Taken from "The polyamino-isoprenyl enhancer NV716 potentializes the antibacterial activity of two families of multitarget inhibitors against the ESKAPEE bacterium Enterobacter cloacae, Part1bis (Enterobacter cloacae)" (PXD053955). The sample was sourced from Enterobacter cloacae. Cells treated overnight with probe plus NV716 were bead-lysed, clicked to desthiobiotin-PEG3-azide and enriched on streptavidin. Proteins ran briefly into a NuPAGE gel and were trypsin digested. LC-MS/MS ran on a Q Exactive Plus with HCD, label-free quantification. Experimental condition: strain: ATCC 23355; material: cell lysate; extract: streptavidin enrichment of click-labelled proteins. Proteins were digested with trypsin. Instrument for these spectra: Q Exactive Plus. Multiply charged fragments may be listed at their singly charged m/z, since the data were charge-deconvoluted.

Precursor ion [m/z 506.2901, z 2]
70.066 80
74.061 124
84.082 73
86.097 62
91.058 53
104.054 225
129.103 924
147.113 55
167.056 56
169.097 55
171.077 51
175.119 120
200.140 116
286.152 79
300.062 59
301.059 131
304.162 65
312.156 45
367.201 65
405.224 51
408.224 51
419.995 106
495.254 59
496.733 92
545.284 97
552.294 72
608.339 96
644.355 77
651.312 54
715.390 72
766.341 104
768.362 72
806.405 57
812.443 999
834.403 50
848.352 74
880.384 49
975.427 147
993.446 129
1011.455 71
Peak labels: 147.11 (y1), 408.22 (y4), 545.28 (y5), 644.36 (y6), 715.39 (y7), 812.44 (y8), 200.14 (b2), 129.10 (y1-H2O), 405.22 (int. PAVH), 552.29 (int. PAVHF), 70.07 (imm. P), 84.08 (imm. K-NH3)
ID: AKPAVHFGGK
Conf.: 99%
Runners-up: none
Modified residues: none
Calculated mass: 1010.5661 Da
Intensity explained: 53%
Bond coverage: 6 of 9
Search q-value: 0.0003